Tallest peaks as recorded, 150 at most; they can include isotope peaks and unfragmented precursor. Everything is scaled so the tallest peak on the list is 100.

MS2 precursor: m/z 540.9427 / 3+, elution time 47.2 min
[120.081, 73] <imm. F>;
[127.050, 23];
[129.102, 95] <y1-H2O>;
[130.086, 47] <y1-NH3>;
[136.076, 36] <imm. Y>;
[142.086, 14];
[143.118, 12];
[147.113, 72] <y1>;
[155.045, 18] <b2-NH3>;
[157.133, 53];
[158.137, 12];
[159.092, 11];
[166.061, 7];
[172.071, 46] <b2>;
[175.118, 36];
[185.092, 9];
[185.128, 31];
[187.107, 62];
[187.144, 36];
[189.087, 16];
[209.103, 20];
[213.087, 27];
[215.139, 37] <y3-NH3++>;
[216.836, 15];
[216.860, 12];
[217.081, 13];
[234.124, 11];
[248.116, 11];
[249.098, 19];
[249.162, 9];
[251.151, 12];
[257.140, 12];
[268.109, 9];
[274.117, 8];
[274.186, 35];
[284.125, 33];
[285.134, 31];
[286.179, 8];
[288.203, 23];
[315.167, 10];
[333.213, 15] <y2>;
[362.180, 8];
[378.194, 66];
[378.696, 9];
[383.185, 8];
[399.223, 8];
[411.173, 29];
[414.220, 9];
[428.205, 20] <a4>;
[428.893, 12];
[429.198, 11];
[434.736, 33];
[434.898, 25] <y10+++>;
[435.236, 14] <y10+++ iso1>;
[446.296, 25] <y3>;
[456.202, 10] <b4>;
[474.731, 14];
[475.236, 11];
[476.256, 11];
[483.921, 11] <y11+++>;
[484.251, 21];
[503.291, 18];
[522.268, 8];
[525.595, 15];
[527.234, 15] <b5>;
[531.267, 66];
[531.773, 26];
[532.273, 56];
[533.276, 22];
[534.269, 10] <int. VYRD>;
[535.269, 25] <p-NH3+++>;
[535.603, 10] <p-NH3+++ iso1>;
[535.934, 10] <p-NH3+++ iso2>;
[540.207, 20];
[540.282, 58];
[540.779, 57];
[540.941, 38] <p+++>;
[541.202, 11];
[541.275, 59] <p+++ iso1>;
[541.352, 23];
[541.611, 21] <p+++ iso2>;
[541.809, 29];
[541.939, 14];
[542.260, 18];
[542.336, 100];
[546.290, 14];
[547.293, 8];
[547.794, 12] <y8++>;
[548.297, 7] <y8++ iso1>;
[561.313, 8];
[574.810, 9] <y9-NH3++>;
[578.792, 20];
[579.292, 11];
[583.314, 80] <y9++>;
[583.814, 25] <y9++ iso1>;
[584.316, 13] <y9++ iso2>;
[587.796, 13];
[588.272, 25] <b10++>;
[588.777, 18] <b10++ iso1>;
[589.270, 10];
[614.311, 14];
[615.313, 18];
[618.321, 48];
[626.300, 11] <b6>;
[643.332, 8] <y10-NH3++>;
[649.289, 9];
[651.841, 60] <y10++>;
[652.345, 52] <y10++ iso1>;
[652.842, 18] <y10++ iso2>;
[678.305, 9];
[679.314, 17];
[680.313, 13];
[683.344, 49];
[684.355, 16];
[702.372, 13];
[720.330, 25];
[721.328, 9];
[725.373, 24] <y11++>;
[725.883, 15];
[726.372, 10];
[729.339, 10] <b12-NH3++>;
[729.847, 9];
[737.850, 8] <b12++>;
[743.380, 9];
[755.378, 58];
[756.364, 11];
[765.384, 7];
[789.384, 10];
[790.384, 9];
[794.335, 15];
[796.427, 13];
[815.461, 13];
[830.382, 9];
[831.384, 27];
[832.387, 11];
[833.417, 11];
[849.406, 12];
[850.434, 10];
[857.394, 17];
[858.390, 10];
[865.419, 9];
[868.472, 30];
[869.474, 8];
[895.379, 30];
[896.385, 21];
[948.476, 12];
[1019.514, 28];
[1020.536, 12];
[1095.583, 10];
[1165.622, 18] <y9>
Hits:
  GNFHAVYRDDLK[Carboxymethyl]K (confidence 75%)
  anything else (confidence 25%)

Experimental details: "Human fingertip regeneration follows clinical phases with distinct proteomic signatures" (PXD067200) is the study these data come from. The sample analysed here came from Homo sapiens. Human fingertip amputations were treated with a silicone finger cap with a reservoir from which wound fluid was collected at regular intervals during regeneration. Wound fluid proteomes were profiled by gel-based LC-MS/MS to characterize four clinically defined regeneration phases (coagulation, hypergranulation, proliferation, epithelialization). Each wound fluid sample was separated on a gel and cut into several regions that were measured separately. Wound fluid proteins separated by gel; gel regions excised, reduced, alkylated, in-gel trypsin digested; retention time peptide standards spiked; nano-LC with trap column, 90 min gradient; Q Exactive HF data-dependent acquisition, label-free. Sample details: material: wound fluid; clinical group: fingertip amputation wound; treatment: silicone finger cap. Digestion protease: trypsin. The instrument used was Q Exactive HF.